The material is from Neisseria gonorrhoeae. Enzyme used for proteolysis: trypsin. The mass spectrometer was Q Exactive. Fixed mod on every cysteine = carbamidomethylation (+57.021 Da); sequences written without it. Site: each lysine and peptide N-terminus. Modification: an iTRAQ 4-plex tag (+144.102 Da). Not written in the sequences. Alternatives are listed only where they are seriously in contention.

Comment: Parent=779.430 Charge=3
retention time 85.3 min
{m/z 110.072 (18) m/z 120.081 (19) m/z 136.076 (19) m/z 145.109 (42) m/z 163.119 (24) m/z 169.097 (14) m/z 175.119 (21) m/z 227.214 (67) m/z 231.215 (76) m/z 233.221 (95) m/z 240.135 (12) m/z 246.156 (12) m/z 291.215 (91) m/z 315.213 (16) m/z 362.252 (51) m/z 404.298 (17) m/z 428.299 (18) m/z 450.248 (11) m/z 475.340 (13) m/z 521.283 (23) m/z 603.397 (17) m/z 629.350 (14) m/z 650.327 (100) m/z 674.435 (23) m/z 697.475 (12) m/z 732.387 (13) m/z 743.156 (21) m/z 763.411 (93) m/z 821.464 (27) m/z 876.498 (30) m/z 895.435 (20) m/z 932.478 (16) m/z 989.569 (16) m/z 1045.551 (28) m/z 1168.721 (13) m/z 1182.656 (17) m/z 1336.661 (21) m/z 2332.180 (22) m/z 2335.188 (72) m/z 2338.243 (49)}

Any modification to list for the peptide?
Yes. What should be reported: oxidation on M15.

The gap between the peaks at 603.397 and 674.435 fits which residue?
For a gap of 71.038, the match is alanine (A), with residue mass 71.037.

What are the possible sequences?
#1 TFGAELILTPAAEGM(ox)AGAIAK (firm)

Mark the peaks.
b5 650.327 | b6 763.411 | y1 291.215 | y2 362.252 | cleaved tag 145.109 | b7 876.498 | y7 821.464 | y6 674.435 | b4 521.283 | imm(F) 120.081 | y5 603.397 | y12-CH4SO 1182.656 | b8 989.569 | int. PA 169.097 | y3 475.340 | int. PAA 240.135 | b1 246.156 | b3 450.248

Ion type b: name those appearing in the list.
b1, b3, b4, b5, b6, b7 and b8.

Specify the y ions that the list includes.
y1, y2, y3, y5, y6 and y7.